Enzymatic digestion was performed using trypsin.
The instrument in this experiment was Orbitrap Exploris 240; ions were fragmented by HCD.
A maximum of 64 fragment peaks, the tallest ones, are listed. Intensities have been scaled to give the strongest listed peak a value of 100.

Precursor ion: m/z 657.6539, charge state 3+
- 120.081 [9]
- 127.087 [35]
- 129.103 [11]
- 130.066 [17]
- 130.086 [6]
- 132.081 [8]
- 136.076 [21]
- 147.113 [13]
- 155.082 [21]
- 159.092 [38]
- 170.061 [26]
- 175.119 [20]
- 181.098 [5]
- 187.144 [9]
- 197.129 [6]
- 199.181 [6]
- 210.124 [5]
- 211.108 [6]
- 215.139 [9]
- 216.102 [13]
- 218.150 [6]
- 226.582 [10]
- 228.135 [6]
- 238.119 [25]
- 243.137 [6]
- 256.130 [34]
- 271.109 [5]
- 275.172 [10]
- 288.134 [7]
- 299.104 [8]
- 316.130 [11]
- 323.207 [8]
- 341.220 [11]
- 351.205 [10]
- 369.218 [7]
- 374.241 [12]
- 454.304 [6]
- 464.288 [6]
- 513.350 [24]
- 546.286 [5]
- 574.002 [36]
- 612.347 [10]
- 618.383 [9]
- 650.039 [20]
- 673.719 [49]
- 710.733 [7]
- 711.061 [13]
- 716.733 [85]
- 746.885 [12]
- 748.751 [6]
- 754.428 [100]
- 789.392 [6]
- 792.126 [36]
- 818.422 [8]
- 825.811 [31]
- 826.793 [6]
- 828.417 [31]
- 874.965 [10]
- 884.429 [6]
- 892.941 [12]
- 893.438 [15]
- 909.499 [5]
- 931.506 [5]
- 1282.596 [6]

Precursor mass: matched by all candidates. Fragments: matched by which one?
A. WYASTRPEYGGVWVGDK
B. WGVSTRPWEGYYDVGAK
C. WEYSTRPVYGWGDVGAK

C; WEYSTRPVYGWGDVGAK. Count the b and y ions that match: 2 for A, 5 for B and 10 for C.

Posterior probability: 99%
Interpreted peaks:
y1-H2O: 129.10
y1-NH3: 130.09
imm(Y): 136.08
y1: 147.11
imm(W): 159.09
y2: 218.15
y3: 275.17
a2: 288.13
b2: 316.13
y4: 374.24
y6: 546.29
y14++: 746.89
y8: 789.39
y15++: 828.42
y16-NH3++: 884.43
y16++: 892.94
y16++ isotope: 893.44